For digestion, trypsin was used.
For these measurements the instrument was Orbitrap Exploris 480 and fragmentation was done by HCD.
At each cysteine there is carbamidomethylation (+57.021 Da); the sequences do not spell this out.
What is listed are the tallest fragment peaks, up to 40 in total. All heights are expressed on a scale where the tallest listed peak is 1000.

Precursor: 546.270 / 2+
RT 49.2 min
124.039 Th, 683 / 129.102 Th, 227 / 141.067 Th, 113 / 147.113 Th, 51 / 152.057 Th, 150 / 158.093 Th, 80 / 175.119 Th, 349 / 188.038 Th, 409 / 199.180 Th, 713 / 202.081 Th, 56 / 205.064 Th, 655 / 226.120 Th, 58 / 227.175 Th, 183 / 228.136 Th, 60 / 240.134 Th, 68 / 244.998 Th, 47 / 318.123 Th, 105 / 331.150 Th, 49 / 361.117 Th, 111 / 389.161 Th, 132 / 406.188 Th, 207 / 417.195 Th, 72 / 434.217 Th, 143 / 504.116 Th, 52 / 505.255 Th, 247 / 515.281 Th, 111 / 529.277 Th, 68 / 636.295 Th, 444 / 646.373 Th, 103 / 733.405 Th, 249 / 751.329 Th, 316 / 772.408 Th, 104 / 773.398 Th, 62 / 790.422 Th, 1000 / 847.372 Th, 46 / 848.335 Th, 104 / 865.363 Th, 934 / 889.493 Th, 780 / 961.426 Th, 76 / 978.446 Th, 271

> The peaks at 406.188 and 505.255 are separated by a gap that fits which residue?
The residue mass of valine (V) is 99.068, which matches the gap of 99.067.

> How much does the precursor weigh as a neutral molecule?
1090.525 Da, which is the difference m/z − 1.00728 multiplied by 2.

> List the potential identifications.
ILNDMVACR 0.99

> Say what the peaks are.
y7 865.363
a2 199.180
y5 636.295
y1 175.119
y8 978.446
y4 505.255
y3 406.188
b2 227.175
y3-NH3 389.161
internal NDM 361.117
y2-NH3 318.123
y7-NH3 848.335
y1-NH3 158.093
y8-NH3 961.426
internal LN 228.136

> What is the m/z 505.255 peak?
You are looking at y4 at m/z 505.255, which corresponds to the last 4 residues (VACR), charge 1+.